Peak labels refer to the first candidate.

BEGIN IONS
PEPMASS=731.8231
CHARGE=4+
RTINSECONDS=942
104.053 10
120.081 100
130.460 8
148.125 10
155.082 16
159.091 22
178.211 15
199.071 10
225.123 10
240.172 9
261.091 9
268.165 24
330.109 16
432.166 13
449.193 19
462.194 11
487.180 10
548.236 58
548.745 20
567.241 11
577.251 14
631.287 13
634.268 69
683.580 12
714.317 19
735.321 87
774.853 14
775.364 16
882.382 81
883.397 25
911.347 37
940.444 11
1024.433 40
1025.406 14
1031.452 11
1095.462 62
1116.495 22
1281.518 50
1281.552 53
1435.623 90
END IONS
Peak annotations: 449.193 is y3 +NC(+57.02)R, 577.251 is y4 +Q, 634.268 is y5 +G, 735.321 is y6 +T, 882.382 is y7 +F, 1116.495 is y9 +SF, 911.347 is b7, 1024.433 is b8 +L, 1095.462 is b9 +A, 548.236 is b9^2+, 1281.552 is b10 +W, 1435.623 is b12 +PG, 774.853 is b13^2+ +I, 432.166 is y3-NH3, 155.082 is internal-PG, 261.091 is internal-ME, 268.165 is internal-PGI, 104.053 is immonium M, 120.081 is immonium F, 159.091 is immonium W
Assignment: ERDDHEELAWPGIMESFFTGQNC(+57.02)R 99%
Elemental formula: C125H182N36O42S2
Monoisotopic mass: 2923.2654 Da
Mass error: -0.7 ppm
Intensity explained: 74%
Precursor neutral mass: 2923.263 Da

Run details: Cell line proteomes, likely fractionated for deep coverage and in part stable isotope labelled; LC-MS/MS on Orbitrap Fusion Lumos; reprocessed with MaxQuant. Proteolytic enzyme: trypsin. MS used: Orbitrap Fusion Lumos.